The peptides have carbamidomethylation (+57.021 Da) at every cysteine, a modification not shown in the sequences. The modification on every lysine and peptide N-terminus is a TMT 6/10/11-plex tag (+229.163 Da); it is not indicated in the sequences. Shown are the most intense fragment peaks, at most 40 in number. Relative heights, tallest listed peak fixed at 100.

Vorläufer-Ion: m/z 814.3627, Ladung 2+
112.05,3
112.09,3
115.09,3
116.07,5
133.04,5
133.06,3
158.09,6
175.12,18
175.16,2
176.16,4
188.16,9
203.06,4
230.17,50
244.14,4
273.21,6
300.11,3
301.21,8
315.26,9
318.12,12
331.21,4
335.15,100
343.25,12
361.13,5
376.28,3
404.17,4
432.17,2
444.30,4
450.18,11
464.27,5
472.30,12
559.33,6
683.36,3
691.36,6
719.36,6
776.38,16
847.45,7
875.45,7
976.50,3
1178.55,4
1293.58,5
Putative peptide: LESCGVTSDN(+0.98)CR (99%)
Chemical formula: C60[13C]4H107N18[15N]O26S2
Intensity explained: 80%
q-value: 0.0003
Protein: Ribonuclease inhibitor (RNH1, P13489)
Location: 206-217
Precursor neutral mass: 1626.711 Da
Residues whose order the peaks leave open: S8-D9
Fragment ions: imm R-NH3 112.09; imm C(cam) 133.04; y1-NH3 158.09; y1 175.12; intact tag 230.17; a1 315.26; y2-NH3 318.12; y2 335.15; b1 343.25; y3-H2O 432.17; a2 444.30; y3 450.18; b2 472.30; b3 559.33; a4 691.36; b4 719.36; b5 776.38; a6 847.45; b6 875.45; b7 976.50; b9 1178.55; b10 1293.58

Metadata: Source organism: Homo sapiens. Sample details: strain: KKU-213; material: biliary tract cancer cells; extract: whole proteome. For digestion, trypsin was used. The measurements were made on Q Exactive.